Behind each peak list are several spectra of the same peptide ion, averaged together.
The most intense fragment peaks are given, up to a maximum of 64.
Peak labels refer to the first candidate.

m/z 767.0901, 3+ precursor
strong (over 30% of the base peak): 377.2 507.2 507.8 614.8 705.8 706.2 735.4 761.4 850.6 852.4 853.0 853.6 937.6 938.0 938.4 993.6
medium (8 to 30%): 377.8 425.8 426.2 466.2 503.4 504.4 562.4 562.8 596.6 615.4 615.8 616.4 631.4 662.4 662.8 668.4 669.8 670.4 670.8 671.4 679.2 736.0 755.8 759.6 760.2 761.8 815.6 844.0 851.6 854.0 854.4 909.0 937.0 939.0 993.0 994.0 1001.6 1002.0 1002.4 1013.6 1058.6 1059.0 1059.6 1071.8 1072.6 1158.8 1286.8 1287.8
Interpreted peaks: 503.4 is y5 | 377.2 is y7++ | 850.6 is y8 | 425.8 is y8++ | 1013.6 is y9 | 507.2 is y9++ | 614.8 is y11++ | 679.2 is y12++ | 735.4 is y13++ | 852.4 is y15++ | 909.0 is y16++ | 937.6 is y17++ | 1002.0 is y18++ | 705.8 is y19+++ | 426.2 is b4 | 759.6 is b7 | 1071.8 is b10 | 1158.8 is b11 | 1286.8 is b12 | 466.2 is b5-NH3 | 761.4 is precursor-H2O+++ | 851.6 is y8 M+1
Best candidate: ALLQGLYALQSQYPHLLSGAR [almost certain, 99%]
Theoretical neutral mass: 2298.2485 Da
Stretches of unproven order: A1-L2, H15-L16, L17-R21

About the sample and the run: Biological source: Danio rerio. Fragmented by CID. Expect fragment mass errors of up to 0.5 m/z.